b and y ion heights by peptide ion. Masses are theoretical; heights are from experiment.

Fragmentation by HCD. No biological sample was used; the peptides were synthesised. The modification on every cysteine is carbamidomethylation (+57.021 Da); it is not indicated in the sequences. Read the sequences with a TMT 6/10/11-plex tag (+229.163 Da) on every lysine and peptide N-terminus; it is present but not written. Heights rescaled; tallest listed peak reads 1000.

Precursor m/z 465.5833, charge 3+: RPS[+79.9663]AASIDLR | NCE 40
175.119 <290> (y1)
193.639 <50> (b1(2+))
242.166 <50> (b2(2+))
288.203 <1000> (y2)
325.665 <20> (b3(2+))
386.271 <30> (b1)
396.702 <10> (b5(2+))
403.230 <60> (y3)
516.314 <20> (y4)
554.273 <20> (b8(2+))
603.346 <90> (y5)
674.383 <40> (y6)
745.420 <20> (y7)

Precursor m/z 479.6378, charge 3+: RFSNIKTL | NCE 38
132.102 <200> (y1)
193.639 <190> (b1(2+))
233.150 <510> (y2)
267.173 <80> (b2(2+))
310.690 <100> (b3(2+))
367.711 <540> (b4(2+))
424.253 <200> (b5(2+))
526.321 <70> (y7(2+))
533.340 <30> (b2)
590.407 <1000> (y3)
602.882 <240> (b6(2+))
620.372 <80> (b3)
703.492 <190> (y4)
734.415 <230> (b4)
817.534 <70> (y5)
847.499 <200> (b5)
904.567 <40> (y6)
1051.635 <50> (y7)

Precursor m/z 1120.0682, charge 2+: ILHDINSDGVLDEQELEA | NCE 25
332.182 <11> (y3)
343.254 <22> (b1)
456.338 <33> (b2)
461.224 <22> (y4)
589.283 <43> (y5)
593.397 <43> (b3)
597.819 <43> (b9(2+))
647.354 <109> (b10(2+))
703.896 <87> (b11(2+))
708.424 <65> (b4)
718.325 <11> (y6)
761.409 <174> (b12(2+))
821.508 <76> (b5)
825.930 <174> (b13(2+))
889.960 <326> (b14(2+))
935.551 <65> (b6)
946.436 <65> (y8)
954.481 <1000> (b15(2+))
1011.023 <467> (b16(2+))
1022.583 <33> (b7)
1075.544 <543> (b17(2+))
1137.610 <152> (b8)
1194.632 <22> (b9)
1293.700 <163> (b10)
1406.784 <120> (b11)
1521.811 <76> (b12)
1650.854 <43> (b13)

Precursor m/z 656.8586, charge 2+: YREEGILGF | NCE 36
166.086 <671> (y1)
223.108 <657> (y2)
336.192 <86> (y3)
393.234 <57> (b1)
404.214 <500> (b4(2+))
432.724 <1000> (b5(2+))
489.266 <914> (b6(2+))
545.808 <771> (b7(2+))
549.335 <86> (b2)
574.319 <500> (b8(2+))
678.377 <57> (b3)
807.420 <143> (b4)
864.441 <743> (b5)
920.484 <86> (y8)
977.525 <914> (b6)
1090.609 <186> (b7)
1147.631 <186> (b8)

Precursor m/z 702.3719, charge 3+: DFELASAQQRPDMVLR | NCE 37
175.119 <770> (y1)
288.203 <70> (y2)
345.197 <230> (b1)
365.699 <40> (y6(2+))
387.271 <50> (y3)
492.266 <100> (b2)
507.779 <20> (y8(2+))
518.312 <660> (y4)
571.809 <30> (y9(2+))
607.327 <40> (y10(2+))
621.308 <460> (b3)
633.339 <50> (y5)
650.843 <40> (y11(2+))
686.362 <90> (y12(2+))
688.362 <210> (b10(2+))
730.392 <530> (y6)
734.392 <340> (b4)
742.904 <180> (y13(2+))
794.402 <1000> (b12(2+))
805.429 <270> (b5)
807.425 <100> (y14(2+))
859.922 <400> (b13(2+))
880.959 <440> (y15(2+))
892.461 <170> (b6)
909.456 <350> (b14(2+))
963.498 <110> (b7)
965.998 <290> (b15(2+))
1091.557 <80> (b8)
1219.616 <30> (b9)

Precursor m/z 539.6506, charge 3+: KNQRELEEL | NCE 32
132.102 <1000> (y1)
294.218 <400> (b1(2+))
351.239 <200> (b2(2+))
493.319 <200> (b4(2+))
678.904 <600> (b7(2+))
743.425 <800> (b8(2+))

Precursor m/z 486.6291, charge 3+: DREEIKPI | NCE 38
132.102 <30> (y1)
229.155 <1000> (y2)
251.153 <140> (b2(2+))
315.674 <100> (b3(2+))
345.197 <100> (b1)
380.195 <420> (b4(2+))
436.737 <80> (b5(2+))
501.298 <40> (b2)
557.345 <120> (y7(2+))
586.413 <170> (y3)
615.366 <200> (b6(2+))
699.497 <70> (y4)
759.383 <110> (b4)
872.468 <120> (b5)
957.582 <30> (y6)

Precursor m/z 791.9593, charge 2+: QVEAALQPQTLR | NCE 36
175.119 <500> (y1)
288.203 <71> (y2)
358.229 <1000> (b1)
389.251 <36> (y3)
457.297 <393> (b2)
586.340 <500> (b3)
614.362 <464> (y5)
657.377 <357> (b4)
728.414 <750> (b5)
742.421 <179> (y6)
841.498 <643> (b6)
855.505 <179> (y7)
926.542 <214> (y8)
969.557 <893> (b7)
997.579 <500> (y9)
1126.621 <679> (y10)
1225.690 <714> (y11)
1408.800 <143> (b11)

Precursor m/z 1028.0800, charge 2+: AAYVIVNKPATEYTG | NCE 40
177.087 <30> (y2)
301.207 <620> (b1)
340.150 <10> (y3)
372.244 <830> (b2)
535.308 <1000> (b3)
634.376 <830> (b4)
659.418 <130> (b8(2+))
707.945 <20> (b9(2+))
738.330 <40> (y7)
743.463 <40> (b10(2+))
747.460 <410> (b5)
793.987 <30> (b11(2+))
846.529 <170> (b6)
858.508 <30> (b12(2+))
960.572 <80> (b7)
1095.588 <30> (y8)
1209.631 <20> (y9)
1308.700 <10> (y10)

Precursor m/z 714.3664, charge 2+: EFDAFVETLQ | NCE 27
147.076 <610> (y1)
260.160 <230> (y2)
621.308 <140> (b3)
692.345 <280> (b4)
839.414 <1000> (b5)
938.482 <570> (b6)
1067.525 <500> (b7)
1168.572 <270> (b8)